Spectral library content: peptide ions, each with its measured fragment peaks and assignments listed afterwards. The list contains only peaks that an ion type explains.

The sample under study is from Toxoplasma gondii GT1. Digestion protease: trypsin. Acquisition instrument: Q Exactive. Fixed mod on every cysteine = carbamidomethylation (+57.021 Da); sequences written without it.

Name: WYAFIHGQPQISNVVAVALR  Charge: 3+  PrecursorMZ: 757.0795
  ion at 159.091, 0.394 = imm W
  ion at 175.119, 0.320 = y1+
  ion at 201.123, 0.106 = internal IS
  ion at 226.118, 0.339 = internal QP
  ion at 288.202, 0.088 = y2+
  ion at 322.154, 0.513 = a2+
  ion at 323.148, 0.142 = internal HGQ
  ion at 339.202, 0.110 = internal PQI
  ion at 350.150, 0.164 = b2+
  ion at 359.239, 0.144 = y3+
  ion at 421.187, 0.121 = b3+
  ion at 458.308, 0.186 = y4+
  ion at 529.345, 0.650 = y5+
  ion at 550.769, 0.083 = b9++
  ion at 614.800, 0.136 = b10++
  ion at 628.415, 1.000 = y6+
  ion at 727.481, 0.265 = y7+
  ion at 794.949, 0.096 = y15++
  ion at 818.399, 0.181 = b6+
  ion at 841.526, 0.458 = y8+
  ion at 911.525, 0.086 = y9-NH3+
  ion at 928.555, 0.914 = y9+
  ion at 960.536, 0.119 = y18++
  ion at 1003.473, 0.397 = b8+
  ion at 1041.643, 0.358 = y10+
  ion at 1228.589, 0.162 = b10+
  ion at 1249.714, 0.095 = y12-NH3+
  ion at 1266.751, 0.450 = y12+
Reliability: confident

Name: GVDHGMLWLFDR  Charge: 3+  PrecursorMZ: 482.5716
  ion at 110.071, 0.066 = imm H
  ion at 120.081, 0.220 = imm F
  ion at 129.102, 0.099 = a2+
  ion at 158.092, 0.067 = y1-NH3+
  ion at 159.091, 0.799 = imm W
  ion at 175.119, 0.554 = y1+
  ion at 210.595, 0.037 = y3-NH3++
  ion at 253.091, 0.050 = internal DH
  ion at 272.174, 0.086 = internal LW-CO
  ion at 273.118, 0.108 = y2-NH3+
  ion at 290.145, 0.141 = y2+
  ion at 300.170, 0.036 = internal LW
  ion at 360.179, 0.049 = y5-NH3++
  ion at 381.188, 0.040 = a4+
  ion at 409.182, 0.045 = b4+
  ion at 420.186, 0.077 = y3-NH3+
  ion at 437.213, 1.000 = y3+
  ion at 441.154, 0.049 = internal DHGM
  ion at 466.203, 0.134 = b5+
  ion at 550.297, 0.856 = y4+
  ion at 569.246, 0.081 = a6+
  ion at 597.244, 0.329 = b6+
  ion at 682.332, 0.150 = a7+
  ion at 692.312, 0.049 = b7-H2O+
  ion at 710.326, 0.483 = b7+
  ion at 736.376, 0.257 = y5+
  ion at 896.408, 0.146 = b8+
Reliability: confident

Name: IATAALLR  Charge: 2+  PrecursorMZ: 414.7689
  ion at 74.061, 0.033 = imm T
  ion at 86.097, 1.000 = imm L/I
  ion at 145.097, 0.053 = internal AT-CO
  ion at 155.082, 0.024 = internal AT-H2O
  ion at 157.134, 0.243 = a2+
  ion at 158.093, 0.019 = y1-NH3+
  ion at 173.092, 0.052 = internal AT
  ion at 175.119, 0.109 = y1+
  ion at 185.128, 0.178 = b2+
  ion at 199.180, 0.072 = internal LL-CO
  ion at 226.120, 0.019 = internal ATA-H2O
  ion at 227.176, 0.026 = internal LL
  ion at 244.130, 0.025 = internal ATA
  ion at 268.168, 0.024 = b3-H2O+
  ion at 271.178, 0.029 = y2-NH3+
  ion at 286.177, 0.020 = b3+
  ion at 288.203, 0.051 = y2+
  ion at 313.704, 0.016 = y6-H2O++
  ion at 349.221, 0.101 = y7-H2O++
  ion at 401.287, 0.067 = y3+
  ion at 472.324, 0.188 = y4+
  ion at 543.362, 0.129 = y5+
  ion at 644.409, 0.248 = y6+
  ion at 697.433, 0.042 = y7-H2O+
  ion at 715.445, 0.105 = y7+
Reliability: confident

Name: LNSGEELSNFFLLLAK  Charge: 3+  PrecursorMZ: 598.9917
  ion at 129.102, 0.215 = y1-H2O+
  ion at 130.085, 0.131 = y1-NH3+
  ion at 147.112, 0.172 = y1+
  ion at 218.149, 0.402 = y2+
  ion at 228.133, 0.306 = b2+
  ion at 331.233, 0.464 = y3+
  ion at 444.317, 0.578 = y4+
  ion at 557.398, 0.707 = y5+
  ion at 613.244, 0.287 = b6-NH3+
  ion at 630.276, 0.285 = b6+
  ion at 704.469, 1.000 = y6+
  ion at 851.533, 0.496 = y7+
  ion at 965.580, 0.309 = y8+
Reliability: confident

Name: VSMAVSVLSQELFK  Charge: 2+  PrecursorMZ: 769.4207
  ion at 120.081, 0.283 = imm F
  ion at 129.102, 0.180 = y1-H2O+
  ion at 130.086, 0.082 = y1-NH3+
  ion at 143.118, 0.169 = internal AV-CO
  ion at 147.113, 0.161 = y1+
  ion at 159.113, 0.088 = a2+
  ion at 169.097, 0.073 = b2-H2O+
  ion at 171.113, 0.057 = internal AV
  ion at 173.128, 0.059 = internal LS-CO
  ion at 175.090, 0.071 = internal MA-CO
  ion at 187.107, 0.184 = b2+
  ion at 201.123, 0.103 = internal LS
  ion at 203.084, 0.175 = internal MA
  ion at 216.098, 0.070 = internal SQ
  ion at 219.079, 0.105 = internal SM
  ion at 290.116, 0.318 = internal SMA
  ion at 294.180, 0.191 = y2+
  ion at 300.136, 0.400 = b3-H2O+
  ion at 300.191, 0.057 = internal SVL
  ion at 302.153, 0.075 = internal MAV
  ion at 318.147, 0.200 = b3+
  ion at 345.141, 0.081 = internal SQE
  ion at 357.212, 0.062 = internal AVSV
  ion at 361.190, 0.180 = a4+
  ion at 371.172, 0.154 = b4-H2O+
  ion at 389.184, 0.545 = b4+
  ion at 407.265, 0.131 = y3+
  ion at 470.241, 0.069 = b5-H2O+
  ion at 488.253, 0.064 = b5+
  ion at 536.308, 0.129 = y4+
  ion at 557.275, 0.201 = b6-H2O+
  ion at 664.367, 0.101 = y5+
  ion at 751.395, 0.481 = y6+
  ion at 864.479, 0.549 = y7+
  ion at 963.552, 0.245 = y8+
  ion at 1050.581, 1.000 = y9+
  ion at 1149.649, 0.381 = y10+
  ion at 1220.696, 0.222 = y11+
  ion at 1351.728, 0.066 = y12+
Reliability: confident

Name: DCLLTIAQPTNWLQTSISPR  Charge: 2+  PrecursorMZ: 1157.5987
  ion at 175.119, 0.025 = y1+
  ion at 187.144, 0.022 = internal LT-CO
  ion at 197.128, 0.033 = internal LT-H2O
  ion at 215.139, 0.030 = internal LT
  ion at 246.127, 0.018 = internal CL-CO
  ion at 272.171, 0.073 = y2+
  ion at 274.122, 0.026 = internal CL
  ion at 276.064, 0.179 = b2+
  ion at 359.203, 0.127 = y3+
  ion at 387.206, 0.047 = internal CLL
  ion at 389.148, 0.284 = b3+
  ion at 472.287, 0.023 = y4+
  ion at 502.229, 0.100 = b4+
  ion at 559.325, 0.048 = y5+
  ion at 585.267, 0.291 = b5-H2O+
  ion at 603.278, 0.091 = b5+
  ion at 660.368, 0.078 = y6+
  ion at 698.351, 0.139 = b6-H2O+
  ion at 759.405, 0.020 = a7+
  ion at 769.391, 0.055 = b7-H2O+
  ion at 787.404, 0.028 = b7+
  ion at 788.422, 0.088 = y7+
  ion at 897.441, 0.020 = b8-H2O+
  ion at 901.505, 0.077 = y8+
  ion at 1087.581, 0.054 = y9+
  ion at 1201.616, 0.036 = y10+
  ion at 1302.672, 0.032 = y11+
  ion at 1381.709, 0.031 = y12-H2O+
  ion at 1382.720, 0.056 = y12-NH3+
  ion at 1399.729, 1.000 = y12+
  ion at 1510.763, 0.081 = y13-NH3+
  ion at 1527.789, 0.239 = y13+
  ion at 1581.806, 0.056 = y14-NH3+
  ion at 1598.825, 0.474 = y14+
  ion at 1711.911, 0.110 = y15+
  ion at 1812.967, 0.112 = y16+
Reliability: confident